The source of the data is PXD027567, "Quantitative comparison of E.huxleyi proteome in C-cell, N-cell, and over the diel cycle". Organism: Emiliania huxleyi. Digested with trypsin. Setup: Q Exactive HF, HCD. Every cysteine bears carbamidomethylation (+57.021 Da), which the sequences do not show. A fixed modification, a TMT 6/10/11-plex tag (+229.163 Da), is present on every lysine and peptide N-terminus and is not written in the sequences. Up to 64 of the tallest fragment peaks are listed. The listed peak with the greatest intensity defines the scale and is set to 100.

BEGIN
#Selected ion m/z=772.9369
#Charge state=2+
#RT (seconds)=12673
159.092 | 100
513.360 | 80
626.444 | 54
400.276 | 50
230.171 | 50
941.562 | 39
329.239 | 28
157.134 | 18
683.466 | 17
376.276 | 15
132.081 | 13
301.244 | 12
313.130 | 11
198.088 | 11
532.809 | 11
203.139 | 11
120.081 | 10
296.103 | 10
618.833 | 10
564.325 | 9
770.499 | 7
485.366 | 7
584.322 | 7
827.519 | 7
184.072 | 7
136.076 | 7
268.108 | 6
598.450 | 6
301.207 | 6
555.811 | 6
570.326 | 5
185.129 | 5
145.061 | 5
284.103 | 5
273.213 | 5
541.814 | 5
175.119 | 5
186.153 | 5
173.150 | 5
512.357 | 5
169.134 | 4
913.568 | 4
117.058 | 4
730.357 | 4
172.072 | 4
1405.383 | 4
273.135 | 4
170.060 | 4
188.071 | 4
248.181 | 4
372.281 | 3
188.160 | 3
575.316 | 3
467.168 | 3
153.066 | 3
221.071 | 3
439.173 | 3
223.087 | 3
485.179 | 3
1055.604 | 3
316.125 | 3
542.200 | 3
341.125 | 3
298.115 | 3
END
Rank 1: VALIGSGNWGSAIA
P(correct): 0.70
Not ruled out: VAIIGSGNWGSAIA (0.25)
The I/L forms fit the peaks equally well.
Annotated peaks (first sequence): int. GS 145.061; immonium W 159.092; int. GN 172.072; y2-18 185.129; y2 203.139; tag ion 230.171; a1 301.244; int. GSGN 316.125; b1 329.239; a2 372.281; b2 400.276; a3 485.366; b3 513.360; a4 598.450; b4 626.444; b5 683.466; b6 770.499; b7 827.519; a8 913.568; b8 941.562